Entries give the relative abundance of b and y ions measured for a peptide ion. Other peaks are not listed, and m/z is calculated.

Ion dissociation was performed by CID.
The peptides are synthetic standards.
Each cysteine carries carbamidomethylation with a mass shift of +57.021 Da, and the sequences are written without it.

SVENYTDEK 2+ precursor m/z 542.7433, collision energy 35
187.108 260 [b2+]
276.155 100 [y2+]
316.150 80 [b3+]
391.182 140 [y3+]
430.193 50 [b4+]
449.693 190 [y7++]
492.230 250 [y4+]
499.227 40 [y8++]
593.257 90 [b5+]
655.293 150 [y5+]
694.304 40 [b6+]
769.336 370 [y6+]
809.331 100 [b7+]
898.379 999 [y7+]
938.374 30 [b8+]

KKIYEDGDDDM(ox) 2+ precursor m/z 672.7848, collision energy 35
257.197 90 [b2+]
281.080 320 [y2+]
331.697 10 [b5++]
370.281 210 [b3+]
396.107 170 [y3+]
475.235 60 [b8++]
511.134 50 [y4+]
532.748 100 [b9++]
533.345 380 [b4+]
568.156 509 [y5+]
590.262 609 [b10++]
608.737 40 [y10++]
662.387 350 [b5+]
683.182 160 [y6+]
777.414 999 [b6+]
812.225 230 [y7+]
834.436 80 [b7+]
949.463 529 [b8+]
975.288 450 [y8+]
1064.490 779 [b9+]
1088.372 170 [y9+]
1179.516 789 [b10+]
1216.467 150 [y10+]

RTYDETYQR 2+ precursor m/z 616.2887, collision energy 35
421.219 30 [b3+]
466.241 20 [y3+]
487.714 20 [y7++]
536.246 999 [b4+]
567.289 180 [y4+]
665.289 170 [b5+]
696.331 679 [y5+]
766.337 50 [b6+]
811.358 30 [y6+]
974.421 30 [y7+]
1075.469 80 [y8+]

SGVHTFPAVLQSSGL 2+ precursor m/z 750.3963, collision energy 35
276.155 40 [y3+]
363.187 180 [y4+]
363.682 20 [b7++]
381.188 20 [b4+]
448.735 30 [b9++]
482.236 30 [b5+]
491.246 220 [y5+]
505.277 120 [b10++]
569.306 210 [b11++]
604.330 779 [y6+]
612.822 340 [b12++]
628.835 30 [y12++]
629.304 350 [b6+]
656.338 150 [b13++]
678.370 20 [y13++]
684.849 260 [b14++]
703.398 100 [y7+]
726.357 30 [b7+]
774.436 20 [y8+]
797.394 170 [b8+]
871.488 440 [y9+]
896.462 999 [b9+]
1009.547 599 [b10+]
1018.557 40 [y10+]
1119.604 30 [y11+]
1137.605 599 [b11+]
1224.637 130 [b12+]
1256.663 10 [y12+]

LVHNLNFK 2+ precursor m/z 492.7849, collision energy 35
213.160 30 [b2+]
294.181 20 [y2+]
350.219 90 [b3+]
386.709 999 [y6++]
408.224 20 [y3+]
436.243 90 [y7++]
464.262 30 [b4+]
521.308 30 [y4+]
577.346 20 [b5+]
635.351 150 [y5+]
691.389 20 [b6+]
772.410 220 [y6+]
838.457 30 [b7+]

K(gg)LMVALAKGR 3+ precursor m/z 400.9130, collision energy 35
175.119 60 [y1+]
180.621 20 [y3++]
216.140 60 [y4++]
232.140 90 [y2+]
244.138 80 [b3++]
272.682 100 [y5++]
293.673 10 [b4++]
308.200 90 [y6++]
329.191 10 [b5++]
356.229 140 [b2+]
357.735 559 [y7++]
360.235 150 [y3+]
385.733 440 [b6++]
423.255 609 [y8++]
431.272 210 [y4+]
479.797 340 [y9++]
485.299 30 [b8++]
487.270 100 [b3+]
544.357 999 [y5+]
586.338 40 [b4+]
615.394 70 [y6+]
657.375 100 [b5+]
714.462 30 [y7+]
770.459 30 [b6+]
841.496 20 [b7+]
845.503 10 [y8+]

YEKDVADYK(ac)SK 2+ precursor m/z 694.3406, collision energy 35
234.145 40 [y2+]
293.113 90 [b2+]
353.674 30 [b6++]
404.250 80 [y3+]
421.208 70 [b3+]
484.240 10 [y8++]
492.719 10 [b8++]
536.235 250 [b4+]
548.288 999 [y9++]
567.314 589 [y4+]
577.772 30 [b9++]
612.809 160 [y10++]
621.288 20 [b10++]
635.304 290 [b5+]
682.341 240 [y5+]
706.341 70 [b6+]
753.378 709 [y6+]
821.368 390 [b7+]
852.446 400 [y7+]
967.473 789 [y8+]
984.431 50 [b8+]
1095.568 250 [y9+]
1154.536 90 [b9+]
1224.611 20 [y10+]
1241.568 70 [b10+]

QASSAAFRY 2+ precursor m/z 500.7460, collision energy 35
182.081 220 [y1+]
200.103 110 [b2+]
287.135 20 [b3+]
338.182 470 [y2+]
357.682 20 [y6++]
374.167 60 [b4+]
401.198 290 [y7++]
410.209 929 [b8++]
445.204 50 [b5+]
485.251 989 [y3+]
516.241 30 [b6+]
556.288 999 [y4+]
627.325 330 [y5+]
663.310 20 [b7+]
714.357 140 [y6+]
801.389 360 [y7+]
819.411 40 [b8+]
872.426 20 [y8+]